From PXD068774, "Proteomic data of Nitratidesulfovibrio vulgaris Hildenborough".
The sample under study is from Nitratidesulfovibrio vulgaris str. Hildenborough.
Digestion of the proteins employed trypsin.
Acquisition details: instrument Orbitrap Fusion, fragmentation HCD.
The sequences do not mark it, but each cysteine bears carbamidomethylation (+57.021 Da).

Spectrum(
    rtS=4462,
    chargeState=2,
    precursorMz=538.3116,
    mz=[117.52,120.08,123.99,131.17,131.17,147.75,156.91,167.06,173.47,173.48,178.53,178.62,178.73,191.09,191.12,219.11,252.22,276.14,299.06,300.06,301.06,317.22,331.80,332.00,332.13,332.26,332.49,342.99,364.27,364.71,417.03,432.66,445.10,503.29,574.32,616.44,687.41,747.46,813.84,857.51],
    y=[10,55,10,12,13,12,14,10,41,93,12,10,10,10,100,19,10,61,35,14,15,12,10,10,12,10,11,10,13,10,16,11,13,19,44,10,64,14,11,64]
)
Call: AFGLLAADAVK
Probability correct: 0.99
Close rivals: none
PTMs: none
Precursor mass error: +1.2 ppm
Intensity explained: 47%
Backbone bonds with an ion: 6 of 10
Protein match: TPR domain protein (DVU_2896, Q727F9)
Peak identities:
- Imm-F, 120.08
- a2, 191.12
- b2, 219.11
- b3, 276.14
- y3, 317.22
- y5, 503.29
- y6, 574.32
- y7, 687.41
- y9, 857.51